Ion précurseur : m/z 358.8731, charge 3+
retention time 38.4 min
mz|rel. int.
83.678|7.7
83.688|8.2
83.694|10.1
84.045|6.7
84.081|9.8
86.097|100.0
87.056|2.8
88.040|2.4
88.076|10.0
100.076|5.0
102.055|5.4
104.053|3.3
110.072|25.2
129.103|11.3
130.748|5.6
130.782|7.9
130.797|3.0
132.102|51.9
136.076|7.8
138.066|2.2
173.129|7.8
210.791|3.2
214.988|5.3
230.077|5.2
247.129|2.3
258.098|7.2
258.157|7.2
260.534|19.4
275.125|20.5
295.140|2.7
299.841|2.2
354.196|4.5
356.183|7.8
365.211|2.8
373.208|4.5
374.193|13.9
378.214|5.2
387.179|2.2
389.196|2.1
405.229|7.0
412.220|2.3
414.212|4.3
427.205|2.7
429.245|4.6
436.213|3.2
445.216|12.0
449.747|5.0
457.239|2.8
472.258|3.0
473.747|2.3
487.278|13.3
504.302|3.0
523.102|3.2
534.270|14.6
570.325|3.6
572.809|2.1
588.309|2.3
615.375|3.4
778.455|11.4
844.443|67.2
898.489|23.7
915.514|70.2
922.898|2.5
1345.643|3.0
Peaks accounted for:
- y1 +L, 132.102
- b2 +HH, 275.125
- b2^2, 138.066
- b3 +V, 374.193
- b4 +L, 487.278
- b5 +K, 615.375
- b6^2 +N, 365.211
- b7 +D, 844.443
- b8^2 +V, 472.258
- y5-H2O, 570.325
- b3-H2O, 356.183
- b7-NH3^2, 414.212
- a2, 247.129
- internal ND, 230.077
- internal KNDV, 457.239
- imm K-NH3, 84.081
- imm L/I, 86.097
- imm N, 87.056
- imm D, 88.040
- imm H, 110.072
What it could be:
1. HHVLKNDVL 0.99
Mods: none; Mass error: -0.7 ppm; Bond coverage: 7 of 8; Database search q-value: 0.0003; From protein: Microtubule-actin cross-linking factor 1, isoforms 6/7 (MACF1, O94854); Protein positions: 2393-2401; Taxon: Homo sapiens; Observed mass: 1073.597 Da; Order taken from the database: none

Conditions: Organism of origin: Homo sapiens. The sample: material: lung tumor tissue; clinical group: non-small cell lung carcinoma; extract: MHC class I immunoprecipitation (W6/32), eluted peptides. Digestion enzyme: none used. The instrument was orbitrap.